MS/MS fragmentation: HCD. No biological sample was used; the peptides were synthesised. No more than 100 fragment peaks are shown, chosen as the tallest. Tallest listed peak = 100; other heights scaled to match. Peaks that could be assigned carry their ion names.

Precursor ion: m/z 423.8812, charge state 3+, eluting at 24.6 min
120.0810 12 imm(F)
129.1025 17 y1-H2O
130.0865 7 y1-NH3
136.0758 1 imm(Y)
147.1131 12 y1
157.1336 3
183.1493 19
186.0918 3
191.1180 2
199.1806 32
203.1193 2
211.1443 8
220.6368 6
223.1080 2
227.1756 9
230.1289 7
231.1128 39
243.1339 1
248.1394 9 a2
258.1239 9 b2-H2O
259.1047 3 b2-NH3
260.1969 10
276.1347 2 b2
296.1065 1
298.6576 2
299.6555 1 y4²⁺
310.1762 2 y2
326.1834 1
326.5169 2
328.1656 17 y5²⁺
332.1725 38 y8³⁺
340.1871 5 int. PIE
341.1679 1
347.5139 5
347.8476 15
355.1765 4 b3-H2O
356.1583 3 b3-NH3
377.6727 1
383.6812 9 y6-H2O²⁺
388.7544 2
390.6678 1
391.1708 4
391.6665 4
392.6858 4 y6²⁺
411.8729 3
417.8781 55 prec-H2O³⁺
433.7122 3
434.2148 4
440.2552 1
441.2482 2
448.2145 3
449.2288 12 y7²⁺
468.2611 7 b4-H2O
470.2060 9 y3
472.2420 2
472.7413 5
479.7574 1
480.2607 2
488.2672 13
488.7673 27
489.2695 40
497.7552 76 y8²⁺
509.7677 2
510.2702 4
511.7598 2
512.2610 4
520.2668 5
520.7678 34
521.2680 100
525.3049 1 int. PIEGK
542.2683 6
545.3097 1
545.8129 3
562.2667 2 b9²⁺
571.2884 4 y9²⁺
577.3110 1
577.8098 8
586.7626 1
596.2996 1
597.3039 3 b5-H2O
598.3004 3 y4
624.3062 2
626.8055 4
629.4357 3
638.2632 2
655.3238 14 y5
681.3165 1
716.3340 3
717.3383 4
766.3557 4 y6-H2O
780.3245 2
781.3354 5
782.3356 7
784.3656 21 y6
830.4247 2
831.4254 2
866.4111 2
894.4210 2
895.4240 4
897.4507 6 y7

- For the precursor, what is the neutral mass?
  Multiplying (m/z − 1.00728) by 3 gives a neutral mass of 1268.622 Da.

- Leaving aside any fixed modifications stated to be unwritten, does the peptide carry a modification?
  Yes, list carbamidomethylation on C8.

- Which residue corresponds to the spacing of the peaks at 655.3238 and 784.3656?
  The two peaks differ by 129.0418; this matches glutamate (E), residue mass 129.0426.

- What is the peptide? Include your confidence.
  {"QFPIEGKC(cam)YK": "99%"}